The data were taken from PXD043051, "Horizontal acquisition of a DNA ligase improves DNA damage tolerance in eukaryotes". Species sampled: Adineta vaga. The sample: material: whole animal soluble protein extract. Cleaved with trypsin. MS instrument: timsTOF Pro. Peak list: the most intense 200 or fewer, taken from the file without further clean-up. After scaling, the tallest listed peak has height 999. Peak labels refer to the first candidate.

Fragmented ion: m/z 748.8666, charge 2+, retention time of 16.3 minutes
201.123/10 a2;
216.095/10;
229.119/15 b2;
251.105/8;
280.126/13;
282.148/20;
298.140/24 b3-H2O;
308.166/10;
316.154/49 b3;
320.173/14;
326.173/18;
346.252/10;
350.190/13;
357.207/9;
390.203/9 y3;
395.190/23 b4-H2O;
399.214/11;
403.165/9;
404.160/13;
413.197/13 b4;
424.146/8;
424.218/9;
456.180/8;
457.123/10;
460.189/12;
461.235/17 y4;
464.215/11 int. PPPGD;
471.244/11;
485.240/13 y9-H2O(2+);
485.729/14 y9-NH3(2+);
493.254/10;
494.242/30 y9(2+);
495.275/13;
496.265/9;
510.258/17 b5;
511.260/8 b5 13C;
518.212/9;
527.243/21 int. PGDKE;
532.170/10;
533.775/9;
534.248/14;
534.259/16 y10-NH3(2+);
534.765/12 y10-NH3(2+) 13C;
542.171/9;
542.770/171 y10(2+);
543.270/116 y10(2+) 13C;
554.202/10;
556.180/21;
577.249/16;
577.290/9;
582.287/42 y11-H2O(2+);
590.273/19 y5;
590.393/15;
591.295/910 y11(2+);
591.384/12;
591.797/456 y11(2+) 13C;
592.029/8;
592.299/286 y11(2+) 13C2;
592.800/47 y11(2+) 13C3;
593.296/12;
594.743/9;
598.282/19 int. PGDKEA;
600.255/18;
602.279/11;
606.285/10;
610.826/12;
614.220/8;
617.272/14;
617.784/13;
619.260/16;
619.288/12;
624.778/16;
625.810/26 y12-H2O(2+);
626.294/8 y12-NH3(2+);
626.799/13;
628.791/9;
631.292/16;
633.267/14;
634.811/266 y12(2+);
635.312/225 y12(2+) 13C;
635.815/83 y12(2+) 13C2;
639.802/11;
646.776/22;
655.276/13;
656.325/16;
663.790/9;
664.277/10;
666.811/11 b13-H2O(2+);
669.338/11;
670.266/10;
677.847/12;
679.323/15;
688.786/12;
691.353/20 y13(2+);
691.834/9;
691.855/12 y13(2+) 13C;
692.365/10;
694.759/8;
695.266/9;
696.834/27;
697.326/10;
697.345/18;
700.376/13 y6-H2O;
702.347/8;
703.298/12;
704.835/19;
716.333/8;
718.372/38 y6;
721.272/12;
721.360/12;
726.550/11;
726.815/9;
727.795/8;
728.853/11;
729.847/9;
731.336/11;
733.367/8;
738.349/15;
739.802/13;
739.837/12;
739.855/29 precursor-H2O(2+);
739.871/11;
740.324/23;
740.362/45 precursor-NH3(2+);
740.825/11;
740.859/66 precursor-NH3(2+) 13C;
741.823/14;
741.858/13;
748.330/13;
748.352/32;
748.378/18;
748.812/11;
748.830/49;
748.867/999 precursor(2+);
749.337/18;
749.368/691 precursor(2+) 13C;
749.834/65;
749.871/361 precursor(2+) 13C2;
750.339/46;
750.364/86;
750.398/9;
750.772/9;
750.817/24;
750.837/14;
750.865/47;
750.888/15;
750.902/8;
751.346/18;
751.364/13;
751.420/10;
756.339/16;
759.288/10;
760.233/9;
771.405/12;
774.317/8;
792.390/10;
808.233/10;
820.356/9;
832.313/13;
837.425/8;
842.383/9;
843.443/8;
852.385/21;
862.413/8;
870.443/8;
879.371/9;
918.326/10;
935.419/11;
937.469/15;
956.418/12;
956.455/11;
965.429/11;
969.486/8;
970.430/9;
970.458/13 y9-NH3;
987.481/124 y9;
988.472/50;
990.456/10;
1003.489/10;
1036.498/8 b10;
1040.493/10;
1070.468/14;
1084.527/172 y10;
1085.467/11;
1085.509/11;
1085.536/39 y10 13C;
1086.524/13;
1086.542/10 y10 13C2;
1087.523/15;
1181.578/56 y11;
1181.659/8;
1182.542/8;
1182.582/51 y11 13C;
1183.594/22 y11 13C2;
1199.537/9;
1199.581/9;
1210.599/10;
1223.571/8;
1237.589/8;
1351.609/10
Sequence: DLSPPPGDKEAENK
Posterior probability: 0.99
Modifications: none | Mass error: +2.1 ppm | Share of listed intensity explained: 74% | Cleavages seen: 9 of 13 | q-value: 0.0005 | Order not fixed by the main ion series: P6-D8, E12-K14